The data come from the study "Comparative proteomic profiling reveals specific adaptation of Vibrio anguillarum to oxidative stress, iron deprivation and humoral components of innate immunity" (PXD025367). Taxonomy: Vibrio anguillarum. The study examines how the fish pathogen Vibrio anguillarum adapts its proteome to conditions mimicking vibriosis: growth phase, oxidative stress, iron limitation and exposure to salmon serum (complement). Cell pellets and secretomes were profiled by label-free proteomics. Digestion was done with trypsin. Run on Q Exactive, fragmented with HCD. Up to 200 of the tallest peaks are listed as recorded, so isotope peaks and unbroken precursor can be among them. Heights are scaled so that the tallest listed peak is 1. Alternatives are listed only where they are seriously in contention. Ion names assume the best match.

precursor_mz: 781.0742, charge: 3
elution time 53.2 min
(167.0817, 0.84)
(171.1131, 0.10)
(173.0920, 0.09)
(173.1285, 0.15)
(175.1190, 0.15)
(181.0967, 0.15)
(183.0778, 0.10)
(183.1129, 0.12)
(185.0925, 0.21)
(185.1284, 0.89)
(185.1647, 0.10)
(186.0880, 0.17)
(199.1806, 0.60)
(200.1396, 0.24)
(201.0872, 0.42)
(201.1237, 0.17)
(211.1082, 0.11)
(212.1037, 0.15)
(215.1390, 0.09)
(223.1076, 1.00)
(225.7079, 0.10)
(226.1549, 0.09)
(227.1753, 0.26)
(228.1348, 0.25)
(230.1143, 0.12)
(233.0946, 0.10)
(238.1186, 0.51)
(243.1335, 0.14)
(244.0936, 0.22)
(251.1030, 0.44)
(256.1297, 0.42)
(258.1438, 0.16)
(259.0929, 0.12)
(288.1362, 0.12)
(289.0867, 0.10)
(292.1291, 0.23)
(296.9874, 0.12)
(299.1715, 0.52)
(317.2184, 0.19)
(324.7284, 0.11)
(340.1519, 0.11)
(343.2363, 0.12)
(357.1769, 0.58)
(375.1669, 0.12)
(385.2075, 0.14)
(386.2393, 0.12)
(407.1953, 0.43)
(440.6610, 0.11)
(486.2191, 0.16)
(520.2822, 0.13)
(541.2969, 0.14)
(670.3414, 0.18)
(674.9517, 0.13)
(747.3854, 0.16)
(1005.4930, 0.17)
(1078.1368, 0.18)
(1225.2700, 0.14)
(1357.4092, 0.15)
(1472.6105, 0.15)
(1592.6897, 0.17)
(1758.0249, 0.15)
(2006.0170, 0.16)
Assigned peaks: y3 +MEK (407.1953); y4 +I (520.2822); y8 (1005.4930); b2 +IA (185.1284); b3 +N (299.1715); b5 +LE (541.2969); b6 +E (670.3414); y2-18 (258.1438)
Putative peptide: IANLEEVQPSALAELNEIMEK
Assignment confidence: 90%
Lower-ranked matches: none
Mods: none | Formula: C101H169N25O36S | Cleavages seen: 7 of 20 | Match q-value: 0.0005 | Species: Vibrio anguillarum | Residues the ladder does not order: I1-A2, L4-E5, V7-A13, E14-E17, M19-K21